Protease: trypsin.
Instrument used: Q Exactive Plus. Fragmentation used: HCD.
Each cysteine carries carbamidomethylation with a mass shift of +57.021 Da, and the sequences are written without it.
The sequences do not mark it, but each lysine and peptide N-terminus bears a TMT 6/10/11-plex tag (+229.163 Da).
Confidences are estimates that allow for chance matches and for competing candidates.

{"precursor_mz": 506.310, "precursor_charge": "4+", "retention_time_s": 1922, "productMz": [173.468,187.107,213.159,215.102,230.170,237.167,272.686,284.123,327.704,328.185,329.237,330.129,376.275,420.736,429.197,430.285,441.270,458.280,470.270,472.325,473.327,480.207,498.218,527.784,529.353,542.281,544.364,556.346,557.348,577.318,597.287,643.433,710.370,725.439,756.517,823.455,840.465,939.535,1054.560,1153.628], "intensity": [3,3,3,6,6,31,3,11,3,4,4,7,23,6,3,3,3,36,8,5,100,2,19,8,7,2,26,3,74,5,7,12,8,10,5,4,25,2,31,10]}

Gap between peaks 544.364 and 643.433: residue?
Spacing 99.069 -> valine (V), residue mass 99.068.

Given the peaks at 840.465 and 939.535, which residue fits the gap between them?
Delta = 99.070; match: valine (V) (residue mass 99.068).

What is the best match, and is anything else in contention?
#1 VEVPADVDVILVAPK, probability 99%

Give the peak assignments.
473.327,y2+
557.348,b3+
458.280,b2+
237.167,y2++
1054.560,b8+
544.364,y3+
840.465,b6+
376.275,y1+
498.218,int. PADVD
643.433,y4+
284.123,int. PAD
1153.628,b9+
725.439,b5+
529.353,a3+
597.287,int. PADVDV
330.129,int. DVD
230.170,whole tag
215.102,int. DV
756.517,y5+
329.237,b1+
328.185,int. DVI
429.197,int. DVDV
187.107,int. DV-CO
272.686,y3++
430.285,a2+
213.159,int. VI
441.270,int. DVIL
939.535,b7+

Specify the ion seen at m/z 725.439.
mz=725.439; ion=b5+; description=the first 5 residues (VEVPA), charge 1+

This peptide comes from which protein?
Ketol-acid reductoisomerase, mitochondrial (CTHT_0051680, G0SDG3, Chaetomium thermophilum), residues 192 to 206.

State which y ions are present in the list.
y1, y2, y3, y4 and y5.

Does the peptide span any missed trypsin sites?
It has none.